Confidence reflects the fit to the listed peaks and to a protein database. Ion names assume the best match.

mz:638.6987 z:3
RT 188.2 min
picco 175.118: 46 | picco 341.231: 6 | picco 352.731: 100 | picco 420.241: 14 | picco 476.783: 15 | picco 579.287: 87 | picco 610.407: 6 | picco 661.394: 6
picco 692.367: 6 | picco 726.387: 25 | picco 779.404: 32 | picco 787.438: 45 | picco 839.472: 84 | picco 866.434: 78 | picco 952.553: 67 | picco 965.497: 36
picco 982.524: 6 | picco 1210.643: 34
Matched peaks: 175.118 = y1; 352.731 = y5^2+; 787.438 = y14^2+; 341.231 = b3; 982.524 = b10; 1210.643 = b12; 965.497 = b10-NH3
Putative peptide: ALRPSTAVGELDLFLRR
Match probability: 0.90
PTMs: none
Chemical formula: C85H144N26O24
Calculated mass: 1913.0847 Da
Precursor error: -5.4 ppm
Bonds covered: 4 of 16
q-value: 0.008
Source protein: protein-tyrosine-phosphatase (etp, Q88LM6)
Position in protein: 97-113
Taxon: Pseudomonas putida
Measured neutral mass: 1913.074 Da
Order not shown by the fragments: A1-R3, P4-E10, L11-D12, L13-R16

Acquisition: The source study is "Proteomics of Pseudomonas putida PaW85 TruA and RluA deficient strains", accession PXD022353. Source organism: Pseudomonas putida KT2440. Sample details: strain: PaW85 (KT2440 isogenic); material: whole cells; genotype: rluA deletion; medium: M9 glucose + casamino acids; time: mid-log phase. Digestion protease: trypsin. Source instrument: LTQ Orbitrap XL.